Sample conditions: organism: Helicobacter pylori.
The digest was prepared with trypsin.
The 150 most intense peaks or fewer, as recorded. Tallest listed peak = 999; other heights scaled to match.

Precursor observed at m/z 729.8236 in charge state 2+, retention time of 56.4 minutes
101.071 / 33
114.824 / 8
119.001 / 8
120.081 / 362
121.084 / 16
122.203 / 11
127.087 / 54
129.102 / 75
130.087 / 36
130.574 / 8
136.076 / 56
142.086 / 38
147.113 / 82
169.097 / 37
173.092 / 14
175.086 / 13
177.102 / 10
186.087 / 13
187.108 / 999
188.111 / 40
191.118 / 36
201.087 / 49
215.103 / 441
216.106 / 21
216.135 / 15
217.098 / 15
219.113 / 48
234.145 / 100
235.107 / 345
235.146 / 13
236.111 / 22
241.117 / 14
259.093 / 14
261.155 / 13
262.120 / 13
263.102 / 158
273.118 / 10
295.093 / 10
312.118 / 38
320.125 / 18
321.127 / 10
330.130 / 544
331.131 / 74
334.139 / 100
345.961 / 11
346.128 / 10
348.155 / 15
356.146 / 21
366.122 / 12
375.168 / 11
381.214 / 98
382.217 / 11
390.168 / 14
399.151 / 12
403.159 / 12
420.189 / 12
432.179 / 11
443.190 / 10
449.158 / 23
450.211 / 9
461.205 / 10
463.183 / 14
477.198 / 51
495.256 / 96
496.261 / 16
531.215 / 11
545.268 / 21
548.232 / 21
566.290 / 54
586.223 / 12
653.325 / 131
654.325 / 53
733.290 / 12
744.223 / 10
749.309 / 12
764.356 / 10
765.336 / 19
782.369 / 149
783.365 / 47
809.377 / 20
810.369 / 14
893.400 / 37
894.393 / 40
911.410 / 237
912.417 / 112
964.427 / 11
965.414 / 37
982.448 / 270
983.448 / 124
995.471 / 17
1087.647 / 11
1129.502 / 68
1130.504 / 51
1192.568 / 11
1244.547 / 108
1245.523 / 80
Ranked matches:
1) DVDFAEESANFSK (0.99)
Theoretical neutral mass: 1457.6311 Da
Bond coverage: 11 of 12
Protein: Flagellin B (flaB, Q07911)
Organism: Helicobacter pylori
Neutral mass: 1457.633 Da
Residues the ladder does not order: D1-V2
Explained peaks: 147.113 y1 | 234.145 y2 | 381.214 y3 | 495.256 y4 | 566.290 y5 | 653.325 y6 | 782.369 y7 | 911.410 y8 | 982.448 y9 | 1244.547 y11 | 215.103 b2 | 330.130 b3 | 477.198 b4 | 548.232 b5 | 129.102 y1-H2O | 130.087 y1-NH3 | 216.135 y2-H2O | 764.356 y7-H2O | 765.336 y7-NH3 | 893.400 y8-H2O | 964.427 y9-H2O | 965.414 y9-NH3 | 312.118 b3-H2O | 187.108 a2 | 173.092 AE-CO internal | 186.087 AN internal | 191.118 FA-CO internal | 201.087 AE internal | 217.098 FS-H2O internal | 219.113 FA internal | 235.107 FS internal | 259.093 EE internal | 262.120 NF internal | 263.102 DF internal | 273.118 SAN internal | 334.139 DFA internal | 348.155 FAE internal | 420.189 SANF internal | 463.183 DFAE internal | 120.081 imm. F | 121.084 imm. F isotope | 188.111 a2 isotope | 216.106 b2 isotope | 235.146 y2 isotope | 236.111 FS internal isotope | 331.131 b3 isotope | 382.217 y3 isotope | 496.261 y4 isotope | 654.325 y6 isotope | 783.365 y7 isotope | 912.417 y8 isotope | 983.448 y9 isotope